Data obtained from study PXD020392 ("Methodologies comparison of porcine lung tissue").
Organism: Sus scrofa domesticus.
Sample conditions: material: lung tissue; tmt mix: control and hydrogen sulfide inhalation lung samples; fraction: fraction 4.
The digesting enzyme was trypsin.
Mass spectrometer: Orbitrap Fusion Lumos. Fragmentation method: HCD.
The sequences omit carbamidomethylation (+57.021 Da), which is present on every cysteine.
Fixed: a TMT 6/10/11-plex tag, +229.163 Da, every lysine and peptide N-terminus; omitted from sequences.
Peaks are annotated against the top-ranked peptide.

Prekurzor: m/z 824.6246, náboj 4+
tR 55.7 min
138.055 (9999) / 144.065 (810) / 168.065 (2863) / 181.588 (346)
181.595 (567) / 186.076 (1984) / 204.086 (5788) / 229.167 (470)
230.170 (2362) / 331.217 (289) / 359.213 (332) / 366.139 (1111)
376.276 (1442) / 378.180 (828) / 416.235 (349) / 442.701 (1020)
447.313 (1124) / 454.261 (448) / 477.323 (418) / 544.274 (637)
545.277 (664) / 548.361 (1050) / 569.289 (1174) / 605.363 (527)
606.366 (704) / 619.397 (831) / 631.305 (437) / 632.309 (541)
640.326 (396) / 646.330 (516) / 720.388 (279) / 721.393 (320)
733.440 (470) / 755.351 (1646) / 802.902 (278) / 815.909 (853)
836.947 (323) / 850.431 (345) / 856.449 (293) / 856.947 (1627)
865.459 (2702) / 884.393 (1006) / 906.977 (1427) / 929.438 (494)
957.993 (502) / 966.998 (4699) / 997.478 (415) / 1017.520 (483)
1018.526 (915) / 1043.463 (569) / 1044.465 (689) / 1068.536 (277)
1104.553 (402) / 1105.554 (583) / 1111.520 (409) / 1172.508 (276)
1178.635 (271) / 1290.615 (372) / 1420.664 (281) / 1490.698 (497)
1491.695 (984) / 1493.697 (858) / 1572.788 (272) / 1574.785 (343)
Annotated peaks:
- 138.055: HexNAc fragment
- 204.086: HexNAc
- 966.998: Y1++
- 168.065: HexNAc-2H2O
- 865.459: Y0++
- 230.170: intact tag
- 186.076: HexNAc-H2O
- 755.351: b5
- 376.276: y1
- 569.289: b3
- 447.313: y2
- 366.139: HexHexNAc
- 548.361: y3
- 442.701: b6++
- 884.393: b6
- 619.397: y4
- 378.180: b5++
- 144.065: HexNAc fragment
- 733.440: y5
- 454.261: b2
- 997.478: b7
- 1111.520: b8
- 640.326: b4
- 1068.536: Y2++
Candidates, best first:
- SHDADELNATAK with an N-glycan of about 1566 Da, composition not settled | good
Observed mass: 3294.469 Da